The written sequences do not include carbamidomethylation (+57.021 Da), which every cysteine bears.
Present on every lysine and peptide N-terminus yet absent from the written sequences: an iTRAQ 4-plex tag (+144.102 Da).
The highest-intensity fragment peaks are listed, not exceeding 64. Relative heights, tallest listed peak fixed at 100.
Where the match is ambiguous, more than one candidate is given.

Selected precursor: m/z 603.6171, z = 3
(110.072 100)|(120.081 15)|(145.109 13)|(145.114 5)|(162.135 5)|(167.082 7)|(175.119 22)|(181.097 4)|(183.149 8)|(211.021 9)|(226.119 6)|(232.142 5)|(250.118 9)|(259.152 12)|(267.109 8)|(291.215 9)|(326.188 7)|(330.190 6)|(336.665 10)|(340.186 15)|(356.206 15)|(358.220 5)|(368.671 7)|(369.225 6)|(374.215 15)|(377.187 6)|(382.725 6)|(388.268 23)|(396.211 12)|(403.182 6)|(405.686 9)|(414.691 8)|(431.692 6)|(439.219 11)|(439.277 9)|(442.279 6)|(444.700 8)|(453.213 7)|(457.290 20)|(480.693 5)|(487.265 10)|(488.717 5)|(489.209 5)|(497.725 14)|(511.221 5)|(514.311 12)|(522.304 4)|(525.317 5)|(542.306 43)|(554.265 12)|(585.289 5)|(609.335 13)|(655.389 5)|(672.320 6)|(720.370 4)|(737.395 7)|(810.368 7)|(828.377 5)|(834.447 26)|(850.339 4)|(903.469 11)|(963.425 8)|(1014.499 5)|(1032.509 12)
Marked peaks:
ion	m/z
y1 +R	175.119
y4 +SIF	522.304
y5 +S	609.335
y6 +Q	737.395
y7 +P	834.447
b3 +AGT	374.215
b5 +PA	542.306
b6^2+ +H	340.186
y6-NH3	720.370
y8-H3PO4	903.469
y9-H3PO4	1032.509
y10-H3PO4^2+	585.289
b3-H2O	356.206
b8-H3PO4^2+	439.219
a5	514.311
int(PQ)	226.119
int(HE)	267.109
Imm-H	110.072
Imm-F	120.081
tag ion	145.109
Proposed peptide: AGTPAHES(ph)PQSSIFR [confident, 99%]
Modified residues: phosphorylation on S8
Elemental formula: C72[13C]3H118N22[15N]O27P
Precursor mass error: -4.5 ppm

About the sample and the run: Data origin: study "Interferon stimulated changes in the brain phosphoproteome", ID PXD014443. The origin of the sample is Mus musculus. Recorded for this sample: material: primary astrocytes; extract: singly phosphorylated peptides; fraction: 2. The proteins had been digested by trypsin. MS/MS acquired on Q Exactive.